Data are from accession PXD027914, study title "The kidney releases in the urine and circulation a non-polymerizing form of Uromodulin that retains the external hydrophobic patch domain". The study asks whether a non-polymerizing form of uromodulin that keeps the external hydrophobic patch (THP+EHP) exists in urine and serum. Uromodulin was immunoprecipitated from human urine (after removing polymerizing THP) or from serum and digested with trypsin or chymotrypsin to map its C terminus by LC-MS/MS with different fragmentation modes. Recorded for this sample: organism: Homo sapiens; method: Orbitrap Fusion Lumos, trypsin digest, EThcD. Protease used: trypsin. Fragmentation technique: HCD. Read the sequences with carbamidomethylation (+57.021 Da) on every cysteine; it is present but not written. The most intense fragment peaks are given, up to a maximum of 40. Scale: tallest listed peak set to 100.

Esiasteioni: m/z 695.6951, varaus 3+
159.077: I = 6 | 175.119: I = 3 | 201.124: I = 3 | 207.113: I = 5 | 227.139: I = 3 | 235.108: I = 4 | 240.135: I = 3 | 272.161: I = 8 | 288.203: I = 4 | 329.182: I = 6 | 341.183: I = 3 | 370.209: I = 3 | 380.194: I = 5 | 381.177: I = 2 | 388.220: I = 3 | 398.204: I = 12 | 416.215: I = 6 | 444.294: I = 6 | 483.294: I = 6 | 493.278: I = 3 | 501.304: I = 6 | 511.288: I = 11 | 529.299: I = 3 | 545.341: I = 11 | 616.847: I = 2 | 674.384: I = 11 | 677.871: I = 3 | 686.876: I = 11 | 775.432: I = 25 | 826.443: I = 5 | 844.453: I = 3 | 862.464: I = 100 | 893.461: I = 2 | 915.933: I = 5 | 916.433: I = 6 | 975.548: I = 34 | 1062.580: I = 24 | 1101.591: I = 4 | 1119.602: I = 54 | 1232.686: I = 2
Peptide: DLAPGEAVYITEDGKLHTR
Confidence: 90%
Close rivals: none found
Formula: C91H145N25O31; Calculated monoisotopic mass: 2084.0538 Da; Explained intensity: 8%; Bond coverage: 5 of 18; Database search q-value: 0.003; Neutral mass: 2084.063 Da; Residues whose order the peaks leave open: D1-A3, P4-Y9, I10-E12, D13-L16, H17-T18
Peak assignments: 272.16 a(3), 916.43 b(9), 207.11 y(3)^2+, 826.44 y(7), 175.12 y(1), 201.12 a(2), 893.46 y(16)^2+